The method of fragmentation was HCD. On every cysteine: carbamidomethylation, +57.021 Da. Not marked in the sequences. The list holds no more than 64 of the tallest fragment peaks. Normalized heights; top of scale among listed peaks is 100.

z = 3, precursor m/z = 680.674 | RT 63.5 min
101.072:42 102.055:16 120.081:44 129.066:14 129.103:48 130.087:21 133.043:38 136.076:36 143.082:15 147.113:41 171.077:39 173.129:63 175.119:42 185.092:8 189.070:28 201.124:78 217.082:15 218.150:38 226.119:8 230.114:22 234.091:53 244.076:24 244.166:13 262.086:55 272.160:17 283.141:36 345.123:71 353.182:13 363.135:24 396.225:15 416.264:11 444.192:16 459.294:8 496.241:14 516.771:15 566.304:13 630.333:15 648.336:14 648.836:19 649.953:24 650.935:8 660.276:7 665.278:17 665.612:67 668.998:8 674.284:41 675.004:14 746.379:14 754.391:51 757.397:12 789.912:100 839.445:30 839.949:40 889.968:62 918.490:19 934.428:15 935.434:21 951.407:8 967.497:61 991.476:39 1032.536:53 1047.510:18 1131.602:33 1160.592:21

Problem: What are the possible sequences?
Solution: CTTVAFTQVNSEDKGALAK
ID confidence: 99%

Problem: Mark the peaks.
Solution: Imm-Q = 101.072, Imm-E = 102.055, Imm-F = 120.081, internal GA = 129.066, y1-H2O = 129.103, y1-NH3 = 130.087, a1 = 133.043, y1 = 147.113, y2-NH3 = 201.124, internal SE = 217.082, y2 = 218.150, internal TQ = 230.114, a2 = 234.091, b2-H2O = 244.076, b2 = 262.086, internal TVA = 272.160, b3-H2O = 345.123, b3 = 363.135, b4-H2O = 444.192, y5 = 459.294, y10++ = 516.771, y11++ = 566.304, y12++ = 630.333, precursor-NH3+++ = 675.004, y14++ = 754.391, y15++ = 789.912, y16++ = 839.445, y16++ isotope = 839.949, y17++ = 889.968, y9 = 918.490, y10 = 1032.536, y11 = 1131.602

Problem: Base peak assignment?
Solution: m/z 789.912 corresponds to y15++, i.e. the last 15 residues (AFTQVNSEDKGALAK), charge 2+.